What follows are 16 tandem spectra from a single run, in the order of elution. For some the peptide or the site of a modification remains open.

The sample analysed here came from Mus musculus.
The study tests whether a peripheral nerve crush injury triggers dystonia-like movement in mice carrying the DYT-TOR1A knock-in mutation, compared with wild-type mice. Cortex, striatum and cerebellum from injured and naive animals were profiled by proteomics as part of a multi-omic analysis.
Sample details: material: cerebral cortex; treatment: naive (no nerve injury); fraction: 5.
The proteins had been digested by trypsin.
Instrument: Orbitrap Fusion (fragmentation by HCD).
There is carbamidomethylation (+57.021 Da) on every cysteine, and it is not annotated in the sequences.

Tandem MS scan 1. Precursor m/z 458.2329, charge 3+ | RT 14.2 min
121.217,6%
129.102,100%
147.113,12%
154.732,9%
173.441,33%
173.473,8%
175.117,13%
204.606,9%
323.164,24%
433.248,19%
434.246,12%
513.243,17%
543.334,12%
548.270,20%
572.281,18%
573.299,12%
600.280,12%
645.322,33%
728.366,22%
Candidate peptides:
#1 [+42.0106]-RQGESKPDSQAK: 80%
#2 anything else: 20%
Peaks accounted for: [(147.113, "y1"), (433.248, "y4"), (548.270, "y5"), (645.322, "y6"), (323.164, "y6++"), (513.243, "b4"), (600.280, "b5"), (728.366, "b6"), (129.102, "y1-H2O"), (572.281, "a5")]

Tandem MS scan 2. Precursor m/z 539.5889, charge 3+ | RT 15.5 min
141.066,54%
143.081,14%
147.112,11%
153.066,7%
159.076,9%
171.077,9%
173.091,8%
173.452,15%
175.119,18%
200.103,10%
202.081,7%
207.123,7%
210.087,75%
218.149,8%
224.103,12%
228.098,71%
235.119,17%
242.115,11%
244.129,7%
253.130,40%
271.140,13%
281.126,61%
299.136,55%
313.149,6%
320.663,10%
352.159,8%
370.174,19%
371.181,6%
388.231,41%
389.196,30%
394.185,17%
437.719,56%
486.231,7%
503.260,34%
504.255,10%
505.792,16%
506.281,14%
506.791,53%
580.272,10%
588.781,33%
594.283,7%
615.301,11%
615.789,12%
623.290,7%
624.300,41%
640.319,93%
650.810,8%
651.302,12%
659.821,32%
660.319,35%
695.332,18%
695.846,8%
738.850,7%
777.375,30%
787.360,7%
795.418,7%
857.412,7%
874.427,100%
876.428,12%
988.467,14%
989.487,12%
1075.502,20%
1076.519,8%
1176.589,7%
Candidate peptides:
#1 [+26.0157]-GGSAAATSNPHHDNVR: 90%
Peaks accounted for: [(175.119, "y1"), (388.231, "y3"), (503.260, "y4"), (640.319, "y5"), (320.663, "y5++"), (777.375, "y6"), (389.196, "y6++"), (874.427, "y7"), (437.719, "y7++"), (988.467, "y8"), (1075.502, "y9"), (588.781, "y10++"), (624.300, "y11++"), (659.821, "y12++"), (695.332, "y13++"), (738.850, "y14++"), (141.066, "b2"), (228.098, "b3"), (299.136, "b4"), (370.174, "b5"), (486.231, "y4-NH3"), (623.290, "y5-NH3"), (857.412, "y7-NH3"), (580.272, "y10-NH3++"), (615.301, "y11-H2O++"), (615.789, "y11-NH3++"), (650.810, "y12-H2O++"), (651.302, "y12-NH3++"), (210.087, "b3-H2O"), (281.126, "b4-H2O"), (352.159, "b5-H2O"), (200.103, "a3"), (271.140, "a4"), (143.081, "int. AA"), (159.076, "int. SA"), (173.091, "int. AT"), (202.081, "int. SN"), (207.123, "int. PH-CO"), (235.119, "int. PH"), (244.129, "int. AAT"), (660.319, "y12++ 13C")]

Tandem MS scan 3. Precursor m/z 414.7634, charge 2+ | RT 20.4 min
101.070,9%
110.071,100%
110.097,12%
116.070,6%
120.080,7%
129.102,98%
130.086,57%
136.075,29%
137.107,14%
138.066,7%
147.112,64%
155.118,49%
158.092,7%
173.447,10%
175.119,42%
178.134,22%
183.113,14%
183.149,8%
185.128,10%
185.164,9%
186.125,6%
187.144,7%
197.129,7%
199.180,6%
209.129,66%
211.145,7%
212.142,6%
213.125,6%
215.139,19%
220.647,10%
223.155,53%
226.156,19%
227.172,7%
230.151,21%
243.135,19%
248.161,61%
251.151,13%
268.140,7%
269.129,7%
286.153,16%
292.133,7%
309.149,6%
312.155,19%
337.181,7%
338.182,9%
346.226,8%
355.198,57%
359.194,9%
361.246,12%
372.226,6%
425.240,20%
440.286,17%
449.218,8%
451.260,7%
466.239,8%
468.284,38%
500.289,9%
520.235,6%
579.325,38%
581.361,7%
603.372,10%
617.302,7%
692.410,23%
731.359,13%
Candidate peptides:
#1 [+26.0157]-AKEILTK: 90%
Peaks accounted for: [(147.112, "y1"), (248.161, "y2"), (361.246, "y3"), (603.372, "y5"), (226.156, "b2"), (355.198, "b3"), (468.284, "b4"), (581.361, "b5"), (129.102, "y1-H2O"), (130.086, "y1-NH3"), (230.151, "y2-H2O"), (209.129, "b2-NH3"), (451.260, "b4-NH3"), (440.286, "a4")]

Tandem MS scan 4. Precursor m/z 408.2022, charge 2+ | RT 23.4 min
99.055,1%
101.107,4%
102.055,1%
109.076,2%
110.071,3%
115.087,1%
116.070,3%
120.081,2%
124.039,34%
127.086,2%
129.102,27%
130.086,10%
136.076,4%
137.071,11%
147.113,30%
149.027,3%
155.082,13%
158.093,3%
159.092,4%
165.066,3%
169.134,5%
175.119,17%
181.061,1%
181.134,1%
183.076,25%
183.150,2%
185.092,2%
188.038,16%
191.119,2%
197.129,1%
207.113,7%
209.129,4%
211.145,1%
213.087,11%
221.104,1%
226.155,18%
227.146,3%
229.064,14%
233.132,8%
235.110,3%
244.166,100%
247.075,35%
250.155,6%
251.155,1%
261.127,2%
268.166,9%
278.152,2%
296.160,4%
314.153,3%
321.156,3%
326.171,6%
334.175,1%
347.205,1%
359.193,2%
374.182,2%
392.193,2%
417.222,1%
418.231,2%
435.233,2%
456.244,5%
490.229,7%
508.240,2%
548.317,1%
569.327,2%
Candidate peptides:
#1 [+42.0106]-GM[+15.9949]LPDPK: 90%
Peaks accounted for: [(147.113, "y1"), (244.166, "y2"), (359.193, "y3"), (456.244, "y4"), (569.327, "y5"), (247.075, "b2"), (129.102, "y1-H2O"), (130.086, "y1-NH3"), (226.155, "y2-H2O"), (183.076, "b2-CH4SO"), (229.064, "b2-H2O"), (296.160, "b3-CH4SO"), (508.240, "b5-CH4SO"), (326.171, "int. LPD"), (101.107, "imm(K)")]

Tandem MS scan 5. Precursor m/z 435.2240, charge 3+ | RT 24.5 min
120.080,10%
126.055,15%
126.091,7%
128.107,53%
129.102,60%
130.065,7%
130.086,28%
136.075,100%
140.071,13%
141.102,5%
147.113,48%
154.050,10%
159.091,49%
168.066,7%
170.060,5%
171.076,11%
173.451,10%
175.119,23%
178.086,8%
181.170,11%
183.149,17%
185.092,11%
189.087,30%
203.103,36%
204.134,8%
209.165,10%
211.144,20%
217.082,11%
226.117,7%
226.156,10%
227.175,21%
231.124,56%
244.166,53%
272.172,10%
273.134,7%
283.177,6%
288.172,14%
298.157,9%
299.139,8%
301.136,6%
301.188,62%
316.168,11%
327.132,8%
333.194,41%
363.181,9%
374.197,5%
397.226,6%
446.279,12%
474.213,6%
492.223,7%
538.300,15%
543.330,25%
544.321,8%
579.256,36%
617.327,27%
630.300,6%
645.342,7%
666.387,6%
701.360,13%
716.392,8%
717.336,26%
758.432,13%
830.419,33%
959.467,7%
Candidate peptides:
#1 SEDKHYPLWK at M+1: 99%
Peaks accounted for: [(147.113, "y1"), (333.194, "y2"), (446.279, "y3"), (543.330, "y4"), (272.172, "y4++"), (217.082, "b2"), (299.139, "b5++"), (129.102, "y1-H2O"), (130.086, "y1-NH3"), (316.168, "y2-NH3"), (579.256, "b5-H2O"), (189.087, "a2"), (397.226, "int. PLW"), (136.075, "imm(Y)"), (159.091, "imm(W)")]

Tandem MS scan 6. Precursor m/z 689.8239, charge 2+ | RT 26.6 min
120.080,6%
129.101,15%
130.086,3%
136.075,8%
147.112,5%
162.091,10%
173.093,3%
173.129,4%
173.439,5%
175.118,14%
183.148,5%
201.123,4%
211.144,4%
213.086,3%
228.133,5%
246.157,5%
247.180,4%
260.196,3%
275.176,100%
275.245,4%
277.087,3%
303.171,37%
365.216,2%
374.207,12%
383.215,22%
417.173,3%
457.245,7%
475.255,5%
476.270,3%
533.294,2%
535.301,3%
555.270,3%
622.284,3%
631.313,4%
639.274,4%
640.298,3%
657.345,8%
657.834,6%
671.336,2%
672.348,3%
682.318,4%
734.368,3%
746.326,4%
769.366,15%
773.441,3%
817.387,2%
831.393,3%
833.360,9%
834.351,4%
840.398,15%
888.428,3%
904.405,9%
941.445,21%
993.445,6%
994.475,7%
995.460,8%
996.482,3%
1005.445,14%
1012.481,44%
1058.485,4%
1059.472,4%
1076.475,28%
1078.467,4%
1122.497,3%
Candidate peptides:
#1 [+26.0157]-YLATASTM[+15.9949]DHAR: 85%
#2 anything else: 15%
Peaks accounted for: [(175.118, "y1"), (246.157, "y2"), (383.215, "y3"), (746.326, "y6"), (833.360, "y7"), (904.405, "y8"), (1005.445, "y9"), (1076.475, "y10"), (303.171, "b2"), (374.207, "b3"), (475.255, "b4"), (734.368, "b7"), (840.398, "y8-CH4SO"), (941.445, "y9-CH4SO"), (1012.481, "y10-CH4SO"), (1058.485, "y10-H2O"), (457.245, "b4-H2O"), (162.091, "a1"), (275.176, "a2"), (173.093, "int. AT"), (136.075, "imm(Y)")]

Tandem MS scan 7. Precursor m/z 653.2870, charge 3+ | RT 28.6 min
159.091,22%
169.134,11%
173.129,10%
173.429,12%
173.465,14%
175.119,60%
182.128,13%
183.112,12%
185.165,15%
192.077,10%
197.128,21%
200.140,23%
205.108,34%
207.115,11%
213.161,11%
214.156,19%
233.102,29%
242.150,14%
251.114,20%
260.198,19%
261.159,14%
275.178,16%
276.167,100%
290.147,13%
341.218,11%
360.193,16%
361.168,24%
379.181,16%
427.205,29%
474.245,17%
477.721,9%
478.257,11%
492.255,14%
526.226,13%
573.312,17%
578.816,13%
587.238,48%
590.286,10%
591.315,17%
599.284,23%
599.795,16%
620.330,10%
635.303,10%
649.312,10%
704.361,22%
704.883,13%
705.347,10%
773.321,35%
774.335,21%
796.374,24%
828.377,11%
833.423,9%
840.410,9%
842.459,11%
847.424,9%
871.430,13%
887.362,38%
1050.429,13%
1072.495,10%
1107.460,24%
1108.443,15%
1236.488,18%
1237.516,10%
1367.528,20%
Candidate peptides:
#1 [+42.0106]-AHQLVMEGYNWCHDR: 90%
Peaks accounted for: [(175.119, "y1"), (290.147, "y2"), (427.205, "y3"), (587.238, "y4"), (773.321, "y5"), (887.362, "y6"), (1050.429, "y7"), (1107.460, "y8"), (1236.488, "y9"), (1367.528, "y10"), (251.114, "b2"), (492.255, "b4"), (591.315, "b5"), (233.102, "b2-H2O"), (361.168, "b3-H2O"), (474.245, "b4-H2O"), (573.312, "b5-H2O"), (704.361, "b6-H2O"), (705.347, "b6-NH3"), (185.165, "int. LV-CO"), (213.161, "int. LV"), (214.156, "int. QL-CO"), (242.150, "int. QL"), (341.218, "int. QLV"), (159.091, "imm(W)")]

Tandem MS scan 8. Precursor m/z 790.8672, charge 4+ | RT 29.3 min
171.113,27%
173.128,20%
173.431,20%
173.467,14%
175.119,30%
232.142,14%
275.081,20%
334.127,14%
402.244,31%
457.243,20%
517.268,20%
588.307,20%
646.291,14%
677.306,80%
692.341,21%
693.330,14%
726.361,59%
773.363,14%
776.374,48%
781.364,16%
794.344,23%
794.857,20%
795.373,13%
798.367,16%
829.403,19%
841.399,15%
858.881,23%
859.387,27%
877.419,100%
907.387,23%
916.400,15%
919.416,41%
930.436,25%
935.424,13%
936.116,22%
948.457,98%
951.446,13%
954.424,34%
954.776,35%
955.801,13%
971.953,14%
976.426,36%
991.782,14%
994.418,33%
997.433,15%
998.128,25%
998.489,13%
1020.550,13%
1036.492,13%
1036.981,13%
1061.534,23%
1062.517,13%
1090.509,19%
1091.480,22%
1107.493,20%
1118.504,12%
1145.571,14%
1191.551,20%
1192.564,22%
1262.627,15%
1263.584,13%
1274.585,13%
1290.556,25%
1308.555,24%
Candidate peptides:
#1 GLEGPWERPPPLDEPQRDGN[+0.9840]SEDQVEGR: 80%
#2 anything else: 20%
Peaks accounted for: [(175.119, "y1"), (232.142, "y2"), (588.307, "y5"), (919.416, "y8"), (1091.480, "y10"), (794.344, "y14++"), (858.881, "y15++"), (916.400, "y16++"), (1118.504, "y20++"), (935.424, "y24+++"), (954.424, "y25+++"), (171.113, "b2"), (907.387, "y16-H2O++"), (859.387, "y15++ 13C")]

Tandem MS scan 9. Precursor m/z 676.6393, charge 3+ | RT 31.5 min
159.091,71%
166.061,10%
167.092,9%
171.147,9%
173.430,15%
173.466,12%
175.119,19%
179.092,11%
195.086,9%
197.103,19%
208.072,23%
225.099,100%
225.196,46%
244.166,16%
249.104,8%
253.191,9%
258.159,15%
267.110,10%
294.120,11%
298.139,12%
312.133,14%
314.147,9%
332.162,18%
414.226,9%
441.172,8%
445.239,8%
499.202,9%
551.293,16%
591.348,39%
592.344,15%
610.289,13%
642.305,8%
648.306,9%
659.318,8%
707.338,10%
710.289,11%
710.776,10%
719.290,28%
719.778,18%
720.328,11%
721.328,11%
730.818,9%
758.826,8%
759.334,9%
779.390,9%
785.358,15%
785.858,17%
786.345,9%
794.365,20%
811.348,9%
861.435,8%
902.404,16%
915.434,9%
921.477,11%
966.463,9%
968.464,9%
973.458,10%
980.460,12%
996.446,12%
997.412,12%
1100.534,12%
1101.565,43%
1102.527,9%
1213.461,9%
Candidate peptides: no reliable match

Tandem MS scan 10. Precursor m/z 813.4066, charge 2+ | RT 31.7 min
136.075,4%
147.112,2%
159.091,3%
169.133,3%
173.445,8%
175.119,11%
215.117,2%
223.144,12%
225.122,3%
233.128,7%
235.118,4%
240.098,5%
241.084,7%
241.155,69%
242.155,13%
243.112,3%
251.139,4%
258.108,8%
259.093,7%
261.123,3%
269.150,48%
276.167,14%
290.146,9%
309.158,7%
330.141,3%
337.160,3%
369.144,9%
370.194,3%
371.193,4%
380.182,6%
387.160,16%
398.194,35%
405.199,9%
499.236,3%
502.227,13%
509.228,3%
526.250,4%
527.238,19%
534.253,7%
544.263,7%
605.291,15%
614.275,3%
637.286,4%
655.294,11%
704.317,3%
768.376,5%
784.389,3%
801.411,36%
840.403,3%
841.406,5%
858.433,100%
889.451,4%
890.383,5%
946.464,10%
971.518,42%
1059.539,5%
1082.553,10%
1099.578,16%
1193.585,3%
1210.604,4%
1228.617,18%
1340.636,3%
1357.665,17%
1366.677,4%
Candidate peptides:
#1 [+26.0157]-ELEEQLGPVAEETR: 85%
#2 anything else: 15%
Peaks accounted for: [(175.119, "y1"), (276.167, "y2"), (534.253, "y4"), (605.291, "y5"), (801.411, "y7"), (858.433, "y8"), (971.518, "y9"), (1099.578, "y10"), (1228.617, "y11"), (1357.665, "y12"), (269.150, "b2"), (398.194, "b3"), (527.238, "b4"), (655.294, "b5"), (768.376, "b6"), (784.389, "y7-NH3"), (841.406, "y8-NH3"), (1082.553, "y10-NH3"), (1210.604, "y11-H2O"), (1340.636, "y12-NH3"), (251.139, "b2-H2O"), (380.182, "b3-H2O"), (509.228, "b4-H2O"), (637.286, "b5-H2O"), (241.155, "a2"), (370.194, "a3"), (240.098, "int. EQ-H2O"), (241.084, "int. EE-H2O"), (258.108, "int. EQ"), (259.093, "int. EE"), (371.193, "int. EQL"), (526.250, "int. PVAEE")]

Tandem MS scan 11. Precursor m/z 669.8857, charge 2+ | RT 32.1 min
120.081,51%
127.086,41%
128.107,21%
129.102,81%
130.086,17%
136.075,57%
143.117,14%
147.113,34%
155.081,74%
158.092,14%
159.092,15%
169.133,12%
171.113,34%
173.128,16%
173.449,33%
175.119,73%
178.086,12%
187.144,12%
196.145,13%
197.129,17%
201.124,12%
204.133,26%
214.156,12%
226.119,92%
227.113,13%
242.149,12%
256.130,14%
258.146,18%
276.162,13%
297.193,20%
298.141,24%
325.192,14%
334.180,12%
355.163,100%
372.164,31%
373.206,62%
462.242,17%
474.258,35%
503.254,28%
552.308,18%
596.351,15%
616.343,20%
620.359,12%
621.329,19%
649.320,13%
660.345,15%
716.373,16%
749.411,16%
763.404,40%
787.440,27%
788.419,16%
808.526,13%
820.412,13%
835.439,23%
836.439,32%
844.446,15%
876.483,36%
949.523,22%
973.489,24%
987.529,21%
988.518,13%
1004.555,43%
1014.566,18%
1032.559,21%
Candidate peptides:
#1 [+26.0157]-GAAVNLTLVTPEK: 90%
Peaks accounted for: [(147.113, "y1"), (373.206, "y3"), (474.258, "y4"), (787.440, "y7"), (1014.566, "y9"), (155.081, "b2"), (226.119, "b3"), (325.192, "b4"), (552.308, "b6"), (129.102, "y1-H2O"), (130.086, "y1-NH3"), (258.146, "y2-H2O"), (749.411, "b8-NH3"), (949.523, "b10-NH3"), (127.086, "a2"), (297.193, "a4"), (242.149, "int. AAV")]

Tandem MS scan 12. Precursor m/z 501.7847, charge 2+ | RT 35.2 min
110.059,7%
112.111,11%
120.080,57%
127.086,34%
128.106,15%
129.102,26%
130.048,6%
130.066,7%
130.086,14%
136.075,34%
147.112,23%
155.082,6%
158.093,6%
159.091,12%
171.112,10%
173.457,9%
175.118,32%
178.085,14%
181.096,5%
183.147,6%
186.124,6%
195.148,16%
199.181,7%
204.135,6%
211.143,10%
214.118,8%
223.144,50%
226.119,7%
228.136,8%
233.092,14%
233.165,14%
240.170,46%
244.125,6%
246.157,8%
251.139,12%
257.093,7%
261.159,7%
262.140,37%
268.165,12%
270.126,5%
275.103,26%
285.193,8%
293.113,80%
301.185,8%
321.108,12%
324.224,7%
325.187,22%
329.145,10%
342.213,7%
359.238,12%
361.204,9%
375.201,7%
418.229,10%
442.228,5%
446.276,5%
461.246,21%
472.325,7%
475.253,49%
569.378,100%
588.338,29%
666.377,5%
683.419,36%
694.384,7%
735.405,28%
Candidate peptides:
#1 [+26.0157]-QIFLGGVDK: 85%
#2 anything else: 15%
Peaks accounted for: [(147.112, "y1"), (262.140, "y2"), (361.204, "y3"), (418.229, "y4"), (475.253, "y5"), (588.338, "y6"), (735.405, "y7"), (155.082, "b1"), (268.165, "b2"), (129.102, "y1-H2O"), (130.086, "y1-NH3"), (244.125, "y2-H2O"), (251.139, "b2-NH3"), (127.086, "a1"), (240.170, "a2"), (214.118, "int. GGV"), (228.136, "int. LGG"), (329.145, "int. GGVD"), (375.201, "int. FLGG"), (120.080, "imm(F)")]

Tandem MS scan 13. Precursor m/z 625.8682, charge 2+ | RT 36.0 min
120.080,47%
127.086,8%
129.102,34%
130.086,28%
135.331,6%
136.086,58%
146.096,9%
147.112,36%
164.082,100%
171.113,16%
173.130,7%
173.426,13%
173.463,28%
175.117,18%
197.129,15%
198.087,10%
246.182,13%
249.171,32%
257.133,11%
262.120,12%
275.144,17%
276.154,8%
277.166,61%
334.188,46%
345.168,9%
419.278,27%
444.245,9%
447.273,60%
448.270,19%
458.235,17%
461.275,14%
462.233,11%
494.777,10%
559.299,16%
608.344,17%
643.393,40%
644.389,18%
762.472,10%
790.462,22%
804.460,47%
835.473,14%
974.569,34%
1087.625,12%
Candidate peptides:
#1 [+26.0157]-HLGLPVFNTVK: 90%
Peaks accounted for: [(147.112, "y1"), (246.182, "y2"), (461.275, "y4"), (608.344, "y5"), (804.460, "y7"), (974.569, "y9"), (164.082, "b1"), (277.166, "b2"), (334.188, "b3"), (447.273, "b4"), (643.393, "b6"), (790.462, "b7"), (129.102, "y1-H2O"), (130.086, "y1-NH3"), (444.245, "y4-NH3"), (136.086, "a1"), (249.171, "a2"), (419.278, "a4"), (762.472, "a7"), (171.113, "int. LG"), (197.129, "int. PV"), (262.120, "int. FN"), (462.233, "int. VFNT"), (120.080, "imm(F)")]

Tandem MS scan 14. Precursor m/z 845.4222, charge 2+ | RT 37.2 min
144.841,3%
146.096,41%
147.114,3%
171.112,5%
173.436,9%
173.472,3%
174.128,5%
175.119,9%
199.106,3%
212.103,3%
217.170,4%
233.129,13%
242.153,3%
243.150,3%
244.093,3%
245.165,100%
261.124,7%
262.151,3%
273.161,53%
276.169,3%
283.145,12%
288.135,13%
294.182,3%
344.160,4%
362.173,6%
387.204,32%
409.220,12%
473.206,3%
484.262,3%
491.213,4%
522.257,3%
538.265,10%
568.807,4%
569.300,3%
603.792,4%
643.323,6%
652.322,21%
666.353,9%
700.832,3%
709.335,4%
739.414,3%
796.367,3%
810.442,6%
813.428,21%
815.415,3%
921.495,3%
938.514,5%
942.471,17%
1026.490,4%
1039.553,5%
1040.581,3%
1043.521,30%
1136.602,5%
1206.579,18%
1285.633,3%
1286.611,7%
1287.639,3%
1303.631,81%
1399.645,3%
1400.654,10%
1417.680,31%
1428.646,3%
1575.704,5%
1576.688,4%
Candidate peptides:
#1 [+26.0157]-VFNPYTEFKEFSR: 80%
#2 anything else: 20%
Peaks accounted for: [(175.119, "y1"), (262.151, "y2"), (409.220, "y3"), (538.265, "y4"), (666.353, "y5"), (813.428, "y6"), (942.471, "y7"), (1043.521, "y8"), (522.257, "y8++"), (1206.579, "y9"), (603.792, "y9++"), (1303.631, "y10"), (652.322, "y10++"), (1417.680, "y11"), (709.335, "y11++"), (273.161, "b2"), (387.204, "b3"), (484.262, "b4"), (1026.490, "y8-NH3"), (1285.633, "y10-H2O"), (1286.611, "y10-NH3"), (643.323, "y10-H2O++"), (1400.654, "y11-NH3"), (700.832, "y11-NH3++"), (245.165, "a2"), (212.103, "int. NP"), (233.129, "int. PY-CO"), (261.124, "int. PY"), (276.169, "int. FK"), (344.160, "int. PYT-H2O"), (362.173, "int. PYT"), (491.213, "int. PYTE")]

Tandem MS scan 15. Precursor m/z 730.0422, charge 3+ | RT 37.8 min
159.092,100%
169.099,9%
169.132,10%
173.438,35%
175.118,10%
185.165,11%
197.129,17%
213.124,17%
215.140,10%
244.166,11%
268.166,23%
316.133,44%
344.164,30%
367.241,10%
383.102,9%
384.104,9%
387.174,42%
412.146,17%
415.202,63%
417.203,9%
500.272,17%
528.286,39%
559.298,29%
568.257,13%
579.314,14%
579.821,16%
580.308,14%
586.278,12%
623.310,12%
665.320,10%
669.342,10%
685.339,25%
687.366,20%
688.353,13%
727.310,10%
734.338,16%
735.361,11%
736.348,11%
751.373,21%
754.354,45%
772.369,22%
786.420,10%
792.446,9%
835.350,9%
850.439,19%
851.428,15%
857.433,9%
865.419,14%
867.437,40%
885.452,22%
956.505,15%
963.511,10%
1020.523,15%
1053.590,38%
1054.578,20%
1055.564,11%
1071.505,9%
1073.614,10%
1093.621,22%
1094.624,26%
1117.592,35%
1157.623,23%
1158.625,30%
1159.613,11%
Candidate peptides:
#1 [+42.0106]-HGVSYVSLWPGLVQTEM[+15.9949]VK: 80%
#2 anything else: 20%
Peaks accounted for: [(623.310, "y5"), (751.373, "y6"), (850.439, "y7"), (963.511, "y8"), (1020.523, "y9"), (1117.592, "y10"), (559.298, "y10++"), (685.339, "b6"), (772.369, "b7"), (885.452, "b8"), (1071.505, "b9"), (687.366, "y6-CH4SO"), (734.338, "y6-NH3"), (417.203, "y7-NH3++"), (568.257, "b5-H2O"), (754.354, "b7-H2O"), (867.437, "b8-H2O"), (268.166, "int. PGL"), (159.092, "imm(W)")]

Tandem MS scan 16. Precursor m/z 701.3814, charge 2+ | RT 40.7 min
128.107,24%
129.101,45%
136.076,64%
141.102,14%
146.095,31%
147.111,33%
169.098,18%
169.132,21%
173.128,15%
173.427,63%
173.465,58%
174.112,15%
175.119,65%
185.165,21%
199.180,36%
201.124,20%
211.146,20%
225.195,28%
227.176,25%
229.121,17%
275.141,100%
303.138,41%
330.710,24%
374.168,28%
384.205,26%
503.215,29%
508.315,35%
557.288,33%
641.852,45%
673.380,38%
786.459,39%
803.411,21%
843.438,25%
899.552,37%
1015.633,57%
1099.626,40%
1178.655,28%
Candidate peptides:
#1 [+26.0157]-EFAEILHFTLR: 85%
#2 anything else: 15%
Peaks accounted for: [(175.119, "y1"), (673.380, "y5"), (786.459, "y6"), (899.552, "y7"), (1099.626, "y9"), (303.138, "b2"), (374.168, "b3"), (503.215, "b4"), (275.141, "a2")]